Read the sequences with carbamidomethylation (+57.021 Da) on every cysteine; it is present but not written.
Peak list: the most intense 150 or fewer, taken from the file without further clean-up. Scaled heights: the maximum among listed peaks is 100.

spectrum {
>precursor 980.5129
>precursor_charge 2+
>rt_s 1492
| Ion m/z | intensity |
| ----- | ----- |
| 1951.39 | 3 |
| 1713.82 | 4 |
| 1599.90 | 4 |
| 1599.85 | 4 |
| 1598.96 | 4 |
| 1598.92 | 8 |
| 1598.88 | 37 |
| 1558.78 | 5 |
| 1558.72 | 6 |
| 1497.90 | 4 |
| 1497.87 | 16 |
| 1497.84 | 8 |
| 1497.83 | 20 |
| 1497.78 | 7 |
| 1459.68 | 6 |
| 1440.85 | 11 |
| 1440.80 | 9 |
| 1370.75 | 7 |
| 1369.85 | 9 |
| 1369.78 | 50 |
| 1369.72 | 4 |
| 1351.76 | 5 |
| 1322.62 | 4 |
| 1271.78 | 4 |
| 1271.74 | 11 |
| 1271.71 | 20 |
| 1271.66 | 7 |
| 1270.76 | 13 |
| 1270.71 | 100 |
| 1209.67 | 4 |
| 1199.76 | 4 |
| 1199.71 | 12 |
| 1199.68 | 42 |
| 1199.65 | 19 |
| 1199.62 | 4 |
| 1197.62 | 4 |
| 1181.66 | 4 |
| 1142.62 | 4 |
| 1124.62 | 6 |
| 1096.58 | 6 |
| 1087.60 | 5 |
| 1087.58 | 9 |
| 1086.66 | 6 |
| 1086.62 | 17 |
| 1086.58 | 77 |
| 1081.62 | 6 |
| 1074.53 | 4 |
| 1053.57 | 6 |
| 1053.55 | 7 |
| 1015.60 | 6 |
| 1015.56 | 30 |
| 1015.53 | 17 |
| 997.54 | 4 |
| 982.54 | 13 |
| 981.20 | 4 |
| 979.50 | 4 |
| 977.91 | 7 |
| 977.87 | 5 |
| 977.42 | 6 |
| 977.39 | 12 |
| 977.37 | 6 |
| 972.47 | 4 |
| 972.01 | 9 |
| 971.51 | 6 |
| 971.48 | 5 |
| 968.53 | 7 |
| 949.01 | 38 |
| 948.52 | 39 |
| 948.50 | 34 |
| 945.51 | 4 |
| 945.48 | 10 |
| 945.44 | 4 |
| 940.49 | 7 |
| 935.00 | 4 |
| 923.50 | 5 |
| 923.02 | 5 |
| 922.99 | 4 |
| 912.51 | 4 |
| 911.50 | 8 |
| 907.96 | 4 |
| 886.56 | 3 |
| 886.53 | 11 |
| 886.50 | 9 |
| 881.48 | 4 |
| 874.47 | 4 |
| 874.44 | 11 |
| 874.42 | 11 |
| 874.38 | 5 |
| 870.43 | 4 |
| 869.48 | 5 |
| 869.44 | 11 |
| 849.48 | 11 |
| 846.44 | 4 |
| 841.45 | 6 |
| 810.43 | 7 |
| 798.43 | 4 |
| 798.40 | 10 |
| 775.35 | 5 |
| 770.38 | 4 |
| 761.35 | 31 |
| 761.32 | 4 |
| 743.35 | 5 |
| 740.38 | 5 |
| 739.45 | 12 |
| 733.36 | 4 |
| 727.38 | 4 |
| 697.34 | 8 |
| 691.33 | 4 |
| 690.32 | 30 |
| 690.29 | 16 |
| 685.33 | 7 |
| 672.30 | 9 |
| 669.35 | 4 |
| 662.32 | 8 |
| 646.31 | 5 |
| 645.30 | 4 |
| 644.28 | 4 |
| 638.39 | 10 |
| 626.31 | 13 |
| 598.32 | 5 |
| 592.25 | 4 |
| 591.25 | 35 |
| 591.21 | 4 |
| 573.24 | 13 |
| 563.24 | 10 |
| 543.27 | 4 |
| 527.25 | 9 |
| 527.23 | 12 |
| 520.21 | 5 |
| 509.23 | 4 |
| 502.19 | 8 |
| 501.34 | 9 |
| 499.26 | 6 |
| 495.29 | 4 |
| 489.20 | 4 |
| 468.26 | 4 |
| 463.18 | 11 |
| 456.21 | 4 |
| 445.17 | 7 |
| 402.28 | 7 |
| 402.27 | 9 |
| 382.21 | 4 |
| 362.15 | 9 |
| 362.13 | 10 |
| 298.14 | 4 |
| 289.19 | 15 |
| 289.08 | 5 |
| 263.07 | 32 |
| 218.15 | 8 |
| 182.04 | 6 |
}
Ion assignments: 218.15 y2 +AK | 289.19 y3 +A | 402.27 y4 +I | 501.34 y5 +V | 638.39 y6 +H | 739.45 y7 +T | 886.50 y8 +F | 1015.56 y9 +E | 1086.58 y10 +A | 1199.68 y11 +L | 1270.71 y12 +A | 1369.78 y13 +V | 1440.80 y14 +A | 1497.84 y15 +G | 1598.88 y16 +T | 849.48 y17 2+ +V | 923.02 y18 2+ +M[+15.9949] | 263.07 b2 +DM[+15.9949] | 362.13 b3 +V | 463.18 b4 +T | 520.21 b5 +G | 591.25 b6 +A | 690.32 b7 +V | 761.35 b8 +A | 874.44 b9 +L | 945.48 b10 +A | 1074.53 b11 +E | 1322.62 b13 +FT | 1459.68 b14 +H | 1558.78 b15 +V | 869.48 y8-NH3 | 997.54 y9-H2O | 499.26 y9-H2O 2+ | 1181.66 y11-H2O | 1351.76 y13-H2O | 298.14 b3-CH4SO | 445.17 b4-H2O | 456.21 b5-CH4SO | 502.19 b5-H2O | 527.25 b6-CH4SO | 573.24 b6-H2O | 626.31 b7-CH4SO | 672.30 b7-H2O | 697.34 b8-CH4SO | 743.35 b8-H2O | 810.43 b9-CH4SO | 881.48 b10-CH4SO | 563.24 a6 | 662.32 a7 | 733.36 a8 | 846.44 a9 | 948.52 parent-CH4SO 2+ | 971.51 parent-H2O 2+ | 972.01 parent-NH3 2+ | 592.25 b6 M+1 | 691.33 b7 M+1 | 949.01 parent-CH4SO 2+ M+1 | 1087.58 y10 M+1 | 1271.71 y12 M+1
Sequence: DM[+15.9949]VTGAVALAEFTHVIAAK
Confidence in the match: secure
Modified residues: oxidation on M2; Elemental formula: C87H142N22O27S; Calculated monoisotopic mass: 1959.0135 Da; Bond coverage: 17 of 18

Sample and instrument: Experimental condition: organism: Mycobacterium bovis BCG; medium: Sauton medium; extract: SDS-PAGE gel band, in-gel trypsin digest. Enzyme: trypsin. MS/MS acquired on TripleTOF 5600.